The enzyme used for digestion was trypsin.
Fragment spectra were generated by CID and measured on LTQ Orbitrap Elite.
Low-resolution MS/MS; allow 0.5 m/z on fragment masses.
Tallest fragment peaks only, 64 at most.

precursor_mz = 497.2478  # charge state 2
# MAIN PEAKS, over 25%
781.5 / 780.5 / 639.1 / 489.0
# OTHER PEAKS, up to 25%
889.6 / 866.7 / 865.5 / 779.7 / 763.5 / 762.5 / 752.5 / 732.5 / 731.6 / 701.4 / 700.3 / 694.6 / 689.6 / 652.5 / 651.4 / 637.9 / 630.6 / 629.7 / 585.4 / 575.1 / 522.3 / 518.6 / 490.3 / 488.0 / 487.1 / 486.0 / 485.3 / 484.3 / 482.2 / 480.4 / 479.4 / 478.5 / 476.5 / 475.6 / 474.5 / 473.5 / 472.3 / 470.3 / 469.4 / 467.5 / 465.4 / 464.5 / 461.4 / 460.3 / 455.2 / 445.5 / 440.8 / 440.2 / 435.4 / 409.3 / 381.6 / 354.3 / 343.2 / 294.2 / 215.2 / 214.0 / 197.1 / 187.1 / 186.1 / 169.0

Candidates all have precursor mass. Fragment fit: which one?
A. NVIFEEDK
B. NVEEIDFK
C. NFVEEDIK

Answer B: NVEEIDFK. Matched ions (b and y): 5 for A, 11 for B and 3 for C.

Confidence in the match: high, 99%
Ion assignments: 186.1 a2 | 197.1 b2-NH3 | 214.0 b2 | 294.2 y2 | 343.2 b3 | 409.3 y3 | 455.2 b4-NH3 | 472.3 b4 | 488.0 precursor-H2O²⁺ | 522.3 y4 | 585.4 b5 | 651.4 y5 | 652.5 y5 iso1 | 700.3 b6 | 701.4 b6 iso1 | 762.5 y6-H2O | 780.5 y6 | 781.5 y6 iso1